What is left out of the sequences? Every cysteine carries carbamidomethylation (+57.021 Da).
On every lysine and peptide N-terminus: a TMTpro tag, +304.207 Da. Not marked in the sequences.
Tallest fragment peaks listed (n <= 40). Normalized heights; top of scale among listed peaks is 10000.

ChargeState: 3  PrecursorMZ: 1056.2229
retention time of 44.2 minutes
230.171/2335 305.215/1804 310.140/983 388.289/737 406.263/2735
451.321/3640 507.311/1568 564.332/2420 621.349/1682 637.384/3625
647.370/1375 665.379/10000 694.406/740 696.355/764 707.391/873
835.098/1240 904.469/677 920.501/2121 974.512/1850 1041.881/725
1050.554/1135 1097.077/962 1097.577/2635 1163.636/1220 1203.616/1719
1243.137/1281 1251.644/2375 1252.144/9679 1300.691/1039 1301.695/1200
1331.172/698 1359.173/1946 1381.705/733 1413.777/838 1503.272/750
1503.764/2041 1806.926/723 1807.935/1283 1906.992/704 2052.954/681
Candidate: TTGTPPDSSLVTYELHSRPEQDK
Estimated probability: 99%
Calculated monoisotopic mass: 3165.6439 Da | Protein: Dynactin subunit 2 (DCTN2, Q13561) | Location: 195-217 | Observed mass: 3165.647 Da
Marked peaks: 665.379 = b4+, 451.321 = y1+, 637.384 = a4+, 406.263 = b1+, 564.332 = b3+, 1251.644 = y19++, 920.501 = y5+, 974.512 = b7+, 305.215 = whole tag, 507.311 = b2+, 647.370 = b4-H2O+, 1807.935 = y12+ isotope, 1243.137 = y19-NH3++, 1163.636 = y7+, 1301.695 = y8+ isotope, 1050.554 = p-NH3+++, 1300.691 = y8+, 310.140 = int(PPD), 1097.077 = y16++, 707.391 = y9++, 1413.777 = y9+, 694.406 = y3+, 1806.926 = y12+

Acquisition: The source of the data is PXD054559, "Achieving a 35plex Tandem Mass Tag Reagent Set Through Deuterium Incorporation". This one is from Homo sapiens. Recorded for this sample: material: cells. Digestion protease: trypsin. Fragmentation was done with HCD.